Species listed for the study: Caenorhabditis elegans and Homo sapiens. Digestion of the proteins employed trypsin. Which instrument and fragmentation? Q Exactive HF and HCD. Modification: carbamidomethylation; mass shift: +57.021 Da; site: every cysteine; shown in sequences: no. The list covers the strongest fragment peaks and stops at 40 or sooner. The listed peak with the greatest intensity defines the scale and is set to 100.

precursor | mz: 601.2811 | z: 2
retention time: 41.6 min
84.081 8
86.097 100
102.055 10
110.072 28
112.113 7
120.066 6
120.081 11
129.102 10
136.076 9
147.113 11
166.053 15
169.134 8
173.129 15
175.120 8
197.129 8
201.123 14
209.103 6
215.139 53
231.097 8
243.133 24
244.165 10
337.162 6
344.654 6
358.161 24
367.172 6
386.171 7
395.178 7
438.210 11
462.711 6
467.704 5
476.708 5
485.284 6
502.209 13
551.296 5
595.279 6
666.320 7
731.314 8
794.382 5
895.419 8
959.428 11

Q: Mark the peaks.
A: y1 +M(+15.99) 166.05, y4 +HAQ 502.21, y6 +TQ 731.31, y8 +DL 959.43, b2 +IE 243.13, b3 +D 358.16, y4-CH4SO 438.21, a2 215.14, int(HA) 209.10, int(QHA) 337.16, int(TQH) 367.17, imm(L/I) 86.10, imm(E) 102.06, imm(H) 110.07

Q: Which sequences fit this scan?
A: IEDLTQHAQM(+15.99)
Chance of being right: 0.98